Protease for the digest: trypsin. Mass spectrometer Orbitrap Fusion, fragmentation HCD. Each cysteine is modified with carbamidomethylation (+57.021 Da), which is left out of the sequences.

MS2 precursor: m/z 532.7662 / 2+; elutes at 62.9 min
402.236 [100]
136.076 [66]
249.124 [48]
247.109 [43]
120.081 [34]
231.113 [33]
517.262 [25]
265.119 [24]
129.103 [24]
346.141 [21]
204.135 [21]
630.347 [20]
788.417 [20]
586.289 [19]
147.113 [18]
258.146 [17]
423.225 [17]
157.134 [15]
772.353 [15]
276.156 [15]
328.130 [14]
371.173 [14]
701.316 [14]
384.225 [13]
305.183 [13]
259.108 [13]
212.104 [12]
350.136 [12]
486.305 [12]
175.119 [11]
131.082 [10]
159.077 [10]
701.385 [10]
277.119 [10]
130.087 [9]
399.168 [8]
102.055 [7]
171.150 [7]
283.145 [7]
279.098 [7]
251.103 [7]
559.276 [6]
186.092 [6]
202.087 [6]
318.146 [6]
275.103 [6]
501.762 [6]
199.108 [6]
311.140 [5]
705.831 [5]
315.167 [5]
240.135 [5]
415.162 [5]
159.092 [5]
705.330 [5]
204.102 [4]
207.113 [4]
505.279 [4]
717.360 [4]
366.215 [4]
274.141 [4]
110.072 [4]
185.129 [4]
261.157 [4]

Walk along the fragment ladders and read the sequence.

Given a precursor m/z of 532.7662 and a charge of 2+, the neutral mass equals 1063.518 Da.

y series read C-terminus first; origin at water plus a proton (19.018):
y1 147.113: +128.095 = K
y2 204.135: +57.022 = G
y3 305.183: +101.048 = T
y4 402.236: +97.053 = P
y5 517.262: +115.026 = D
y6 630.347: +113.085 = L/I
y7 701.385: +71.038 = A
y8 788.417: +87.032 = S
Taking the last y ion from MH+ leaves 276.11 = a gap consistent with E + F

Result: <gap 276.11>SALDPTGK, incomplete where a mass is shown. L stands for leucine or isoleucine, which have the same mass.

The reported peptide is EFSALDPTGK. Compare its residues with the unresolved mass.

276.11: EF, 276.111 by calculation
The peptide's calculated mass is 1063.519 Da.

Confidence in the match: confident
Peaks accounted for: a1+ = 102.055, immonium F = 120.081, y1-H2O+ = 129.103, y1-NH3+ = 130.087, int SA-CO = 131.082, y1+ = 147.113, int AL-CO = 157.134, int SA = 159.077, int AL = 185.129, int PT = 199.108, y2+ = 204.135, a2+ = 249.124, b2-H2O+ = 259.108, b2+ = 277.119, y3+ = 305.183, b3-H2O+ = 346.141, y4-H2O+ = 384.225, y4+ = 402.236, y5+ = 517.262, y6+ = 630.347, y7+ = 701.385, y8+ = 788.417
Probable second peptide in the scan: EYADYFEK [z=2] - y2+ = 276.156, y3+ = 423.225, y4+ = 586.289, y5+ = 701.316, y6+ = 772.353